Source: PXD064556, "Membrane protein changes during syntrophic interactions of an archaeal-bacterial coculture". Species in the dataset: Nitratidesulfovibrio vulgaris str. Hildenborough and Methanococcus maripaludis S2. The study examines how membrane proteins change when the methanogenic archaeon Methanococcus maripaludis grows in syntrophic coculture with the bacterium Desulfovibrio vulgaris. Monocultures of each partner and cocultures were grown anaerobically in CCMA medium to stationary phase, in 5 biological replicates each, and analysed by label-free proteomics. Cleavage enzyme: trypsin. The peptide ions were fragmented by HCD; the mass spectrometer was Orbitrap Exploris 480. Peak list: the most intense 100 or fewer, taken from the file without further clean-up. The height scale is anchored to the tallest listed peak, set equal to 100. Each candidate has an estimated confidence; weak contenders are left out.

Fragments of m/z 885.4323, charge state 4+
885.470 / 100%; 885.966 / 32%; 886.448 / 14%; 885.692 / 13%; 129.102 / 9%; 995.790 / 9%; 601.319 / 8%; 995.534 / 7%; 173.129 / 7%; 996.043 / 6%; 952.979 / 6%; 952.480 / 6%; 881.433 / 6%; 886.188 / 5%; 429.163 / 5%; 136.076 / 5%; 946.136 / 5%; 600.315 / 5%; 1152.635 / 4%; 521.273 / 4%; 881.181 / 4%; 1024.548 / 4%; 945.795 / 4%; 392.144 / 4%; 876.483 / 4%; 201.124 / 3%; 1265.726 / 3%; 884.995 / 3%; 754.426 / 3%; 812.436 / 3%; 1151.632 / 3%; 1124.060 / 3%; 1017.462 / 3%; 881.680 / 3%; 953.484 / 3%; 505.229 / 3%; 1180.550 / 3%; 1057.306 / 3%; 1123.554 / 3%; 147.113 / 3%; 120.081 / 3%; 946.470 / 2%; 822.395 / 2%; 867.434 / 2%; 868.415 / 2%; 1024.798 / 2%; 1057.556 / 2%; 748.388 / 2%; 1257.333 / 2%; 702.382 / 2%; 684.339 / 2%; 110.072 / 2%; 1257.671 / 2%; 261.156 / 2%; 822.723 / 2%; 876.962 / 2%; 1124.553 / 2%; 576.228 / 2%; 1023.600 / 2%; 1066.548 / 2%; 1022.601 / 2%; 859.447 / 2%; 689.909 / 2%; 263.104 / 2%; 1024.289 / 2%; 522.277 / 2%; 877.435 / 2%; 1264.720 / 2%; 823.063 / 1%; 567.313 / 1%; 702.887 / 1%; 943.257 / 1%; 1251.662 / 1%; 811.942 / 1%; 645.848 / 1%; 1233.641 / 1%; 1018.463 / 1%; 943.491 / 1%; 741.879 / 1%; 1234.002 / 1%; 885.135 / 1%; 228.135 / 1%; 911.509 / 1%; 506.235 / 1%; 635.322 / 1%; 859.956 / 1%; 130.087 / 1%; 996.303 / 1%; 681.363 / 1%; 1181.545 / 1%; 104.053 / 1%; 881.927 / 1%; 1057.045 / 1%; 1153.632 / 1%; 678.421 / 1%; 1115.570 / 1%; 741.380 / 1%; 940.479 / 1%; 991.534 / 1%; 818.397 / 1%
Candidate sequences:
1. [Gln->pyro-Glu]-QTTDFKPSEYLDNIGEHVVGHNYVKYPYNK (confidence 0.99)
Modified residues: cyclisation to pyroglutamate on the N-terminus; Error: +4.5 ppm; Bond coverage: 15 of 29; Protein: F420-non-reducing hydrogenase subunit alpha (vhuA, Q6LWL5); Position in protein: 248-277; Protein's organism: Methanococcus maripaludis
Fragment matches: 110.072 imm H | 120.081 imm F | 129.102 y1-H2O | 130.087 y1-NH3 | 136.076 imm Y | 147.113 y1 | 261.156 y2 | 429.163 b4 | 521.273 y4 | 522.277 y4 isotope | 576.228 b5 | 635.322 y16³⁺ | 684.339 y5 | 741.380 y12²⁺ | 741.879 y12²⁺ isotope | 812.436 y6 | 818.397 b14²⁺ | 822.395 b22³⁺ | 822.723 b22³⁺ isotope | 823.063 b22³⁺ 2nd isotope | 859.447 y14²⁺ | 859.956 y14²⁺ isotope | 881.181 parent-NH3⁴⁺ | 881.433 parent-NH3⁴⁺ isotope | 881.680 parent-NH3⁴⁺ 2nd isotope | 881.927 parent-NH3⁴⁺ 3rd isotope | 911.509 y7 | 943.491 y16-H2O²⁺ | 945.795 y24³⁺ | 946.136 y24³⁺ isotope | 946.470 y24³⁺ 2nd isotope | 952.480 y16²⁺ | 952.979 y16²⁺ isotope | 953.484 y16²⁺ 2nd isotope | 1017.462 b9 | 1018.463 b9 isotope | 1057.045 y18-H2O²⁺ | 1057.556 y8-NH3 | 1123.554 y19²⁺ | 1124.060 y19²⁺ isotope | 1124.553 y19²⁺ 2nd isotope